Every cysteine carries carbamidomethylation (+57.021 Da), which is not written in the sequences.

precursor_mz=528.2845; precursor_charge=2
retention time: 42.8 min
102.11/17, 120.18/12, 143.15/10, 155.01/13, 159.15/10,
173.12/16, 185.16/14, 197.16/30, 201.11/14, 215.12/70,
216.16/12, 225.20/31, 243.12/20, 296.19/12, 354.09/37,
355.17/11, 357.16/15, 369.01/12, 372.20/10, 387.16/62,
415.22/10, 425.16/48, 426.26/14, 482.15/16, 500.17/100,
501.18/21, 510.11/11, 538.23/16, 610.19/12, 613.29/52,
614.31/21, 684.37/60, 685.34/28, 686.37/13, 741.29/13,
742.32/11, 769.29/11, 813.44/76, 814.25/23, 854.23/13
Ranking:
#1 ELEALISDR[+10.0083] [firm, 99%]
Elemental formula: C38[13C]6H76N8[15N]4O17 | Calculated monoisotopic mass: 1054.5534 Da | Residues whose order the peaks leave open: E1-L2, S7-D8
Assigned peaks:
102.11/17 a1+, 120.18/12 unassigned, 143.15/10 unassigned, 155.01/13 unassigned, 159.15/10 unassigned,
173.12/16 unassigned, 185.16/14 y1+, 197.16/30 unassigned, 201.11/14 unassigned, 215.12/70 a2+,
216.16/12 unassigned, 225.20/31 b2-H2O+, 243.12/20 b2+, 296.19/12 unassigned, 354.09/37 b3-H2O+,
355.17/11 b3-H2O+ iso1, 357.16/15 unassigned, 369.01/12 unassigned, 372.20/10 b3+, 387.16/62 y3+,
415.22/10 a4+, 425.16/48 b4-H2O+, 426.26/14 b4-H2O+ iso1, 482.15/16 unassigned, 500.17/100 y4+,
501.18/21 y4+ iso1, 510.11/11 unassigned, 538.23/16 b5-H2O+, 610.19/12 unassigned, 613.29/52 y5+,
614.31/21 y5+ iso1, 684.37/60 y6+, 685.34/28 y6+ iso1, 686.37/13 unassigned, 741.29/13 unassigned,
742.32/11 unassigned, 769.29/11 unassigned, 813.44/76 y7+, 814.25/23 y7+ iso1, 854.23/13 unassigned

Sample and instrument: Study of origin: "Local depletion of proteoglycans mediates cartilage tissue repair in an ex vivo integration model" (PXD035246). Biological source: Sus scrofa domesticus. Porcine articular cartilage explants were injured (cut) or left uninjured and cultured to study how damaged cartilage surfaces integrate. Newly synthesized proteins were labelled by pulsed SILAC (heavy arginine and lysine for 7 days after a light pre-culture) and the integration tissue was analysed by proteomics. Sample conditions: material: articular cartilage explant; medium: SILAC DMEM with 10% dialyzed FBS, heavy arginine and lysine. Enzyme used for proteolysis: trypsin. For these measurements the instrument was Orbitrap Fusion Lumos and fragmentation was done by HCD. The fragment scans are low resolution (about ±0.5 m/z).